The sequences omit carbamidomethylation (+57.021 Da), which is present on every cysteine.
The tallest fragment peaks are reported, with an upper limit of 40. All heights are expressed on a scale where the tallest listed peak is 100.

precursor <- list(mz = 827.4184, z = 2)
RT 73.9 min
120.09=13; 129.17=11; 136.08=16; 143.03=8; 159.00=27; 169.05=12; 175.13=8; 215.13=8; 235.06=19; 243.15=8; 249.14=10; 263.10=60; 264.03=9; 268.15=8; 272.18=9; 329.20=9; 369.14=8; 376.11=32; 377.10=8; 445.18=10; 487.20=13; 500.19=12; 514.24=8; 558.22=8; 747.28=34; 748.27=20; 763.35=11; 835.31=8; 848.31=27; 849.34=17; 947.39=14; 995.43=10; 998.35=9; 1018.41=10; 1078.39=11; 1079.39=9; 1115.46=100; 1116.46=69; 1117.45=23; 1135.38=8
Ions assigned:
175.13 → y1
487.20 → y5
747.28 → y7
848.31 → y8
947.39 → y9
1018.41 → y10
1115.46 → y11
558.22 → y11^2+
263.10 → b2
376.11 → b3
215.13 → y2-NH3
235.06 → a2
120.09 → immonium F
136.08 → immonium Y
377.10 → b3 isotope
748.27 → y7 isotope
849.34 → y8 isotope
1116.46 → y11 isotope
Candidate: DFLYPAVTPYPGTGR [99%]
Calculated monoisotopic mass: 1652.8199 Da | Precursor mass error: +1.4 ppm | Share of listed intensity explained: 67% | Backbone bonds with an ion: 9 of 14 | Neutral mass: 1652.822 Da

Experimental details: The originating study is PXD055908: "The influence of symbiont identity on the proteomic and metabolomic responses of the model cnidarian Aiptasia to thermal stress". Species: Exaiptasia diaphana. Recorded for this sample: material: host tissue fraction (symbionts removed). Protease for the digest: trypsin. The mass spectrometer used was Orbitrap Fusion Lumos, with HCD as the fragmentation method. Fragments were measured at unit resolution, so match them within 0.5 m/z.